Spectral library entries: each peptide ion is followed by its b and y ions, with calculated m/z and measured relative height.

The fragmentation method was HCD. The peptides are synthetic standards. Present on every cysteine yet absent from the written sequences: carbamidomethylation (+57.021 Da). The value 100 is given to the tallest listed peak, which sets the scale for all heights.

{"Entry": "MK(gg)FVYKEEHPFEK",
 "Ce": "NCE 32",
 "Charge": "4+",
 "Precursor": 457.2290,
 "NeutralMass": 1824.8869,
 "MZ": [147.113,260.642,276.155,329.171,393.693,402.865,423.224,436.213,458.214,484.910,520.277,522.261,565.623,603.793,620.322,653.327,653.816,657.336,726.862,786.378,915.421,1043.516,1169.566,1206.579,1306.625],
 "intensity": [28,98,24,7,4,6,40,2,10,8,100,42,6,55,29,23,23,11,39,22,30,13,3,8,4],
 "ann": ["y1","y4^2","y2","y5^2","y6^2","y9^3","y3","b9^3","y7^2","y11^3","y4","y8^2","y12^3","y9^2","b4","y10^2","b9^2","y5","y11^2","y6","y7","y8","b8","y9","b9"]}

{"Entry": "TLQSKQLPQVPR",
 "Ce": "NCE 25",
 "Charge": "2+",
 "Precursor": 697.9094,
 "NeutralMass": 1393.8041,
 "MZ": [175.119,215.139,272.172,343.198,430.230,483.298,526.814,558.325,590.844,596.352,647.385,686.383,709.436,799.467,837.494,965.589,1052.621,1123.647,1180.680],
 "intensity": [3,100,33,15,12,9,12,12,64,88,9,18,30,36,61,12,30,21,12],
 "ann": ["y1","b2","y2","b3","b4","y8^2","y9^2","b5","y10^2","y5","y11^2","b6","y6","b7","y7","y8","y9","b10","y10"]}

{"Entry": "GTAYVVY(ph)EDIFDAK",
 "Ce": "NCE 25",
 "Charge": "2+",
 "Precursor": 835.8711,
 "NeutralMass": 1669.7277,
 "MZ": [147.113,218.150,230.114,333.177,393.177,480.245,492.245,590.252,593.329,639.786,721.318,837.399,1080.429,1179.497,1278.565,1441.629],
 "intensity": [6,5,6,5,13,13,21,15,6,21,13,13,61,100,62,5],
 "ann": ["y1","y2","b3","y3","b4","y4","b5","y9^2","y5","y10^2","y11^2","y7","y8","y9","y10","y11"]}

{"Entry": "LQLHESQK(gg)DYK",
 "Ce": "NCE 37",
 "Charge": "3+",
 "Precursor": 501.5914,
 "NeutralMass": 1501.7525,
 "MZ": [147.113,242.150,310.176,355.234,425.203,492.293,574.770,621.336,631.312,667.341,695.341,708.367,795.400,836.426,882.432,1011.474,1148.533],
 "intensity": [42,32,100,3,18,6,41,6,11,22,2,5,5,4,39,43,14],
 "ann": ["y1","b2","y2","b3","y3","b4","y8^2","b5","y9^2","y4","y10^2","b6","y5","b7","y6","y7","y8"]}